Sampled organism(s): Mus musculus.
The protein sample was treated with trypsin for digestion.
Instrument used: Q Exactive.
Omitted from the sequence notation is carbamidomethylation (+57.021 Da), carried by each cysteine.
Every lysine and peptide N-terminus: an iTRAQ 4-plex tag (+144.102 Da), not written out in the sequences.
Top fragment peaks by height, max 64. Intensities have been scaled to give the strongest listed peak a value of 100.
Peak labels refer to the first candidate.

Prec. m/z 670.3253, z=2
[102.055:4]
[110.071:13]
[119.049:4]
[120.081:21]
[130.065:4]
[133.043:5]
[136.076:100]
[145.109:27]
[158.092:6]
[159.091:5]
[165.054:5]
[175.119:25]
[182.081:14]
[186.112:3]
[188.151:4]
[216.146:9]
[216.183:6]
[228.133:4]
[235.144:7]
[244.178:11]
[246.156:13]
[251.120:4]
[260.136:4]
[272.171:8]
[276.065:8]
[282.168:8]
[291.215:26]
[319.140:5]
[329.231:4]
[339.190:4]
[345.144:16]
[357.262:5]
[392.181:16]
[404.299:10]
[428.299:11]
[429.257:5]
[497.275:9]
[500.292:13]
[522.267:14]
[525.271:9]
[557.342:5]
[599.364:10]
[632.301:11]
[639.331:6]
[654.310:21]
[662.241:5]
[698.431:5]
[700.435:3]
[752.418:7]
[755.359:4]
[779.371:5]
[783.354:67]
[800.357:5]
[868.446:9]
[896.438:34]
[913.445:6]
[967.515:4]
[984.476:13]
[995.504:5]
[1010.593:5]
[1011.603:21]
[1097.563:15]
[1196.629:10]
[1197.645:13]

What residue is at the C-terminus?
Y = tyrosine.

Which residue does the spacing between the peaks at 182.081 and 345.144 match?
The spacing of 163.063 matches tyrosine (Y), whose residue mass is 163.063.

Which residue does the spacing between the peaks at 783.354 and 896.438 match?
Delta = 113.084; match: leucine or isoleucine (L/I) (residue mass 113.084).

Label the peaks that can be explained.
182.081: y1, 345.144: y2, 282.168: b1, 339.190: b2, 525.271: b3, 654.310: b4, 783.354: b5, 392.181: b5^2+, 896.438: b6, 995.504: b7, 497.275: a3, 755.359: a5, 868.446: a6, 967.515: a7, 102.055: imm E, 110.071: imm H, 136.076: imm Y, 159.091: imm W, 145.109: whole tag

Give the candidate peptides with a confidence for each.
HGWEELVYY
Estimated confidence: 0.99
Not ruled out: -

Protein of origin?
Protein NipSnap homolog 2 (Nipsnap2, O55126), residues 251 to 259.

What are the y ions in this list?
y1 and y2.